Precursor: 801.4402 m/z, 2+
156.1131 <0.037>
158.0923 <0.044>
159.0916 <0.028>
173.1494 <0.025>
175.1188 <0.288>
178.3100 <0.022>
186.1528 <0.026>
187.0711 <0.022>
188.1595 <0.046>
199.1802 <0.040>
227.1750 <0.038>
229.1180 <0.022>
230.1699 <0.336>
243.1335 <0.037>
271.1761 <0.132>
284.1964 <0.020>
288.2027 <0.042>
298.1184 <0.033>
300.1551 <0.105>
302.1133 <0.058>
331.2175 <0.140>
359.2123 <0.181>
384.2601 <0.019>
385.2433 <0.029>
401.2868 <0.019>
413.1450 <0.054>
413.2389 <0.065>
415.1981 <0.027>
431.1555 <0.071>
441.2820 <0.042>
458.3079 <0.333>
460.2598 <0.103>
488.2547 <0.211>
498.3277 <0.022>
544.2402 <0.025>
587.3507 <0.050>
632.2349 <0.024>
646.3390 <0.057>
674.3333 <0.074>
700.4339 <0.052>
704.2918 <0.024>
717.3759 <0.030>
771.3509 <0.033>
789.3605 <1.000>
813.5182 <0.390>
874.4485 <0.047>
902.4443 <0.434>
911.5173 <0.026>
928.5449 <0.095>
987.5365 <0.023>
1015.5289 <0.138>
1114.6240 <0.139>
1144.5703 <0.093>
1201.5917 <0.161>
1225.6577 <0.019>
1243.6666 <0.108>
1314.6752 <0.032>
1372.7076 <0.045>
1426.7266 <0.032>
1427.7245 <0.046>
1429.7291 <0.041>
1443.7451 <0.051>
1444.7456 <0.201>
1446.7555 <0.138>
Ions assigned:
- 158.09: y1-NH3+
- 159.09: immonium W
- 175.12: y1+
- 187.07: int. EG
- 199.18: int. II-CO
- 227.18: int. II
- 229.12: int. DI
- 230.17: whole tag
- 243.13: int. IE
- 271.18: y2-NH3+
- 284.20: int. GLI
- 288.20: y2+
- 300.16: int. IEG
- 302.11: int. WD
- 331.22: a1+
- 359.21: b1+
- 384.26: y3-NH3+
- 401.29: y3+
- 413.15: int. EWD-H2O
- 413.24: int. IIEG
- 415.20: int. WDI
- 431.16: int. EWD
- 441.28: y4-NH3+
- 458.31: y4+
- 460.26: a2+
- 488.25: b2+
- 544.24: int. EWDI
- 587.35: y5+
- 646.34: a3+
- 674.33: b3+
- 700.43: y6+
- 771.35: b4-H2O+
- 789.36: b4+
- 813.52: y7+
- 874.45: a5+
- 902.44: b5+
- 911.52: y8-NH3+
- 928.54: y8+
- 987.54: a6+
- 1015.53: b6+
- 1114.62: y9+
- 1144.57: b7+
- 1201.59: b8+
- 1225.66: y10-H2O+
- 1243.67: y10+
- 1314.68: b9+
Proposed peptide: (+229.16)-EEWDIIEGLIR (0.99)
Elemental formula: C70[13C]4H117N16[15N]O22; Theoretical neutral mass: 1600.8664 Da; Precursor mass error: -0.3 ppm; Matched intensity: 86%; Backbone bonds with an ion: 10 of 10; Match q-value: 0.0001; Observed mass: 1600.866 Da; Stretches of unproven order: none

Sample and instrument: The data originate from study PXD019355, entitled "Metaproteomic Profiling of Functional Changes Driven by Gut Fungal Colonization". This one is from Mus musculus. Conditions of this sample: material: jejunal tissue. Proteolysis: trypsin. Run on Orbitrap Fusion Lumos, fragmented with HCD.